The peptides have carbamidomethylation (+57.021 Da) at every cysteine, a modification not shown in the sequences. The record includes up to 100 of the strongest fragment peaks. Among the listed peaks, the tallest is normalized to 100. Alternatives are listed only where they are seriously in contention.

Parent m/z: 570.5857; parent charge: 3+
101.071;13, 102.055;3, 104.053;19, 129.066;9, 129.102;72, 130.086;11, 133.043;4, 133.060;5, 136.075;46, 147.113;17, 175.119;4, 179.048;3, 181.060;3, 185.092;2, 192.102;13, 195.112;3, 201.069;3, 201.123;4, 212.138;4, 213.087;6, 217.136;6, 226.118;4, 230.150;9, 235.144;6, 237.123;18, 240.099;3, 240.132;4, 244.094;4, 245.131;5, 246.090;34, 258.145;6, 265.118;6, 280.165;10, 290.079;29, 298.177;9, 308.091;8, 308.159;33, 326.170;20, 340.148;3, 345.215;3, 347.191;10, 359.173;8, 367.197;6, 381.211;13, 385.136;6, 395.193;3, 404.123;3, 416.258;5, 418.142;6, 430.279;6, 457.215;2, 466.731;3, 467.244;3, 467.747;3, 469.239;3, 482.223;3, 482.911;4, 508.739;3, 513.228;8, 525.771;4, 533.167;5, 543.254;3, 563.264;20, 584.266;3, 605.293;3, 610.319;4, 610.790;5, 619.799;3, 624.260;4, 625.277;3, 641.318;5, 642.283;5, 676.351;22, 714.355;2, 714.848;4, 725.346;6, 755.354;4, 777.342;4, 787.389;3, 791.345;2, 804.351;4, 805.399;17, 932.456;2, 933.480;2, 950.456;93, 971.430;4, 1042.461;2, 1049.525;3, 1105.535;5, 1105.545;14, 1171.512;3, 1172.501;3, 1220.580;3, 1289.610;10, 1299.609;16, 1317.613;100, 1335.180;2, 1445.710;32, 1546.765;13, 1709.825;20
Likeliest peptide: GADCQEVPQDKDGYK (prob. 0.99)
Calculated mass: 1708.7363 Da; Precursor mass error: -0.6 ppm; Intensity explained: 37%; Bonds covered: 10 of 14; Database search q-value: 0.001; Observed mass: 1708.735 Da; Stretches of unproven order: G1-A2, Q5-E6, P8-Q9, G13-Y14
Peaks accounted for: 147.113 [y1]; 367.197 [y3]; 482.223 [y4]; 610.319 [y5]; 725.346 [y6]; 950.456 [y8]; 1049.525 [y9]; 791.345 [y13++]; 129.066 [b2]; 244.094 [b3]; 404.123 [b4]; 129.102 [y1-H2O]; 130.086 [y1-NH3]; 466.731 [y8-H2O++]; 1289.610 [y11-NH3]; 101.071 [a2]; 308.159 [int EVP-H2O]; 326.170 [int EVP]; 418.142 [int CQE]; 469.239 [int PQDK]; 533.167 [int DCQE]; 584.266 [int PQDKD]; 102.055 [Imm-E]; 133.043 [Imm-C(cam)]; 136.075 [Imm-Y]

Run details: Peptides were produced with trypsin as the protease. The instrument was Orbitrap Fusion Lumos.